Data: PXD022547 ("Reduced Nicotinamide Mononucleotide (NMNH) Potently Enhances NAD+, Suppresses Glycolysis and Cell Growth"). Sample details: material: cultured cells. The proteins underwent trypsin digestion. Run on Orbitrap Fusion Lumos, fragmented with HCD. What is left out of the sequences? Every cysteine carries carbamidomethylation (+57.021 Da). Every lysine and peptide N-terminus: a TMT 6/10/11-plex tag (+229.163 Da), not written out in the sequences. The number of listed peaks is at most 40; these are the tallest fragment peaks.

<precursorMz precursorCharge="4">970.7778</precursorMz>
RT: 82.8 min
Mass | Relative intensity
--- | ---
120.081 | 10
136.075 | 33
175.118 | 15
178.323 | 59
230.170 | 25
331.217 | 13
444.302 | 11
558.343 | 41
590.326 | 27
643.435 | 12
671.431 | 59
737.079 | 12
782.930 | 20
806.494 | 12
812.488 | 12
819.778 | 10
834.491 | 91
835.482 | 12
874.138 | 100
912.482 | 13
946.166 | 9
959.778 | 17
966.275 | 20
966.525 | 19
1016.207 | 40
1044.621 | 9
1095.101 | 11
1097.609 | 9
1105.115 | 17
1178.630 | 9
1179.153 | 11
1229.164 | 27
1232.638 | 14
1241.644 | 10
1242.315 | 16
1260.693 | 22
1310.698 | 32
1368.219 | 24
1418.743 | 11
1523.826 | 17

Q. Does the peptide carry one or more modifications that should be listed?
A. Yes, the peptide is modified: deamidation on N9.

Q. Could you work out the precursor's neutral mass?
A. That works out to 3879.082 Da: (m/z − 1.00728) × 4.

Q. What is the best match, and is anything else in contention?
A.
  TINLYPLTN[Deamidated]YTFGTKEPLYEKDSSVAAR (0.98)

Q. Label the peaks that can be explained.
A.
- 120.081: F immonium
- 136.075: Y immonium
- 175.118: y1
- 230.170: intact tag
- 331.217: b1
- 444.302: b2
- 558.343: b3
- 590.326: y6
- 643.435: a4
- 671.431: b4
- 737.079: y16 3+
- 782.930: y12 2+
- 806.494: a5
- 819.778: y18 3+
- 834.491: b5
- 874.138: y19 3+
- 912.482: y20 3+
- 946.166: y21 3+
- 966.275: prec-H2O 4+
- 966.525: prec-NH3 4+
- 1016.207: y23 3+
- 1044.621: b7
- 1097.609: b22 3+
- 1105.115: y16 2+
- 1229.164: y18 2+
- 1260.693: b9
- 1310.698: y19 2+
- 1368.219: y20 2+
- 1418.743: y21 2+
- 1523.826: y23 2+

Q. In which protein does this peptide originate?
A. Cleavage and polyadenylation specificity factor subunit 5 (NUDT21, O43809), residues 36 to 63.